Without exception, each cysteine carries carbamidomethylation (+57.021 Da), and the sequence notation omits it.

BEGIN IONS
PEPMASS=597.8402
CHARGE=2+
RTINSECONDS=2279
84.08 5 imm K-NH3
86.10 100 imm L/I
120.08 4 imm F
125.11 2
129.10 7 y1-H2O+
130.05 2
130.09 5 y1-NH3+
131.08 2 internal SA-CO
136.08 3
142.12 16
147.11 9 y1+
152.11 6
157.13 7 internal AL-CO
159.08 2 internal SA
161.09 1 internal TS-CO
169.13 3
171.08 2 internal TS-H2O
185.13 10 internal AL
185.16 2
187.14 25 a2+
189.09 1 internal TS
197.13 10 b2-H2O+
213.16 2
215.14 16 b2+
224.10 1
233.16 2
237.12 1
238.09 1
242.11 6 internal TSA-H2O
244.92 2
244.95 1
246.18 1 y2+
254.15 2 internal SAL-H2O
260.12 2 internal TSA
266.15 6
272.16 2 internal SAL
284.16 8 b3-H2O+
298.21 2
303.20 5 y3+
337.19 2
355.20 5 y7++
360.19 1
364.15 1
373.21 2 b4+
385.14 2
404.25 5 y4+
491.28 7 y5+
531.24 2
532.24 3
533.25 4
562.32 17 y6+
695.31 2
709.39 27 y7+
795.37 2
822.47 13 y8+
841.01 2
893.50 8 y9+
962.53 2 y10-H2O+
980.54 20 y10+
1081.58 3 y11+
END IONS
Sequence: LTSALFASTGVK
How sure: 0.99
Could also be: none
Modified residues: none
Theoretical neutral mass: 1193.6656 Da
Precursor error: +0.2 ppm
Organism: Helicobacter pylori
Neutral mass: 1193.666 Da
Order not fixed by the main ion series: none

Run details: Sample details: organism: Helicobacter pylori. Enzymatic digestion was performed using trypsin.